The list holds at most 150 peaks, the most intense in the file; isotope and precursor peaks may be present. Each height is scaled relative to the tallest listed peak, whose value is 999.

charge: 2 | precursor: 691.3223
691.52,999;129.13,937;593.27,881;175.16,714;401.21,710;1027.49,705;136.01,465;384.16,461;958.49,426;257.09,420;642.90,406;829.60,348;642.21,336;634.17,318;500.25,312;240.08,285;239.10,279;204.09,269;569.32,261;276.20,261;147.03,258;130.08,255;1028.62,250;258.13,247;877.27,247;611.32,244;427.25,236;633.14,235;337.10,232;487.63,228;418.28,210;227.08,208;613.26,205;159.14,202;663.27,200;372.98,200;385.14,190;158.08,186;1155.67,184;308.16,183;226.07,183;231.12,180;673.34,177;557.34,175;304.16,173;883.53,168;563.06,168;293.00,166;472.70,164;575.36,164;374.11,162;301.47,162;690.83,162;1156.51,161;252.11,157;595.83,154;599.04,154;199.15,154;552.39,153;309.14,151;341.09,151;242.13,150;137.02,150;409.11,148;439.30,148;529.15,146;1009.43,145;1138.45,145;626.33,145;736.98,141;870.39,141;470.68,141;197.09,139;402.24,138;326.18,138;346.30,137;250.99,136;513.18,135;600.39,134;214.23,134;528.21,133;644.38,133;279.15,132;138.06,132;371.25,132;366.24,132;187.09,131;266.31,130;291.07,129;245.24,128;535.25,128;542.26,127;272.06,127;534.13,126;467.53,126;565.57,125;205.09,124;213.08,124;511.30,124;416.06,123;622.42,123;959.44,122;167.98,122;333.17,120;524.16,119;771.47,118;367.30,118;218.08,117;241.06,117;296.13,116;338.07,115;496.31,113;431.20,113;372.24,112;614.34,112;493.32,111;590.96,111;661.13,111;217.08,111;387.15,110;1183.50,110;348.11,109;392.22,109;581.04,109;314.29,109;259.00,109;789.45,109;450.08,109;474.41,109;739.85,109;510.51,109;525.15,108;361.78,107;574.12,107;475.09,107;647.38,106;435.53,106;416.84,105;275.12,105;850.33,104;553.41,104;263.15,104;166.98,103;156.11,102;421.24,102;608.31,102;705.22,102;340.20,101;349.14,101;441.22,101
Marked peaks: y(1) +R (175.16), y(2) +E (304.16), y(3) +P (401.21), y(4) +V (500.25), y(7) +SEI (829.60), y(8) +E (958.49), b(2) +KQ (257.09), y(1)-NH3 (158.08), y(3)-NH3 (384.16), y(9)-H3PO4 (1027.49), b(2)-NH3 (240.08), b(3)-H3PO4 (326.18), b(4)-H2O (535.25), b(5)-H3PO4 (542.26), b(8)-H3PO4 (883.53), parent-H3PO4++ (642.21), y(3) M+1 (402.24), y(8) M+1 (959.44), y(9)-H3PO4 M+1 (1028.62)
Candidates, best first:
* KQS(+79.97)ESEIVPER [99%]
Modified residues: phosphorylation on S3
Formula: C54H93N16O24P
Theoretical neutral mass: 1380.6286 Da
Mass error: +1.0 ppm
Observed mass: 1380.630 Da

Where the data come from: Sample species: Mus musculus. The peptides were measured on Orbitrap Fusion Lumos. The fragment scans are low resolution (about ±0.5 m/z).